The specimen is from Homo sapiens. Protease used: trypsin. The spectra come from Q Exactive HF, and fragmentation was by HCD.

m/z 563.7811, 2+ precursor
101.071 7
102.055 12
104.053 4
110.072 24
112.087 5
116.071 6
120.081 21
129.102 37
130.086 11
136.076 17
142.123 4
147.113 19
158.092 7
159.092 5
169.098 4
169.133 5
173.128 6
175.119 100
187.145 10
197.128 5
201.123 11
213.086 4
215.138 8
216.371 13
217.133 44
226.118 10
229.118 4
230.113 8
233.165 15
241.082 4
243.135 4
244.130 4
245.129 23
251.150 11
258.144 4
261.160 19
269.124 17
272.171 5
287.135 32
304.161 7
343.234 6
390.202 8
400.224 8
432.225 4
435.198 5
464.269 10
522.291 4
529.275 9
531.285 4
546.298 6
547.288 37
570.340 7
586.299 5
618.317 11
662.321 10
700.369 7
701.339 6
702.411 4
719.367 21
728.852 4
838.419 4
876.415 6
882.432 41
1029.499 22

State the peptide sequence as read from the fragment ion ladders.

Precursor m/z 563.7811, charge 2+, neutral mass 1125.548 Da.

y ions in order from the C-terminus, measured from water plus a proton (19.018):
y1 175.119: +156.101 = R
y2 304.161: +129.042 = E
y3 432.225: +128.064 = Q
y4 531.285: +99.060 = V
y5 618.317: +87.032 = S
y6 719.367: +101.050 = T
y7 882.432: +163.065 = Y
y8 1029.499: +147.067 = F
From the final y ion to the whole peptide (MH+): 97.06 = P

Match: PFYTSVQER, calculated mass 1125.545 Da.

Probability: 0.99
Labelled peaks:
- Q immonium, 101.071
- E immonium, 102.055
- R-NH3 immonium, 112.087
- F immonium, 120.081
- Y immonium, 136.076
- y1-NH3, 158.092
- y1, 175.119
- a2, 217.133
- b2, 245.129
- y2-NH3, 287.135
- y2, 304.161
- y3, 432.225
- y4, 531.285
- y5, 618.317
- y6, 719.367
- y7, 882.432
- y8, 1029.499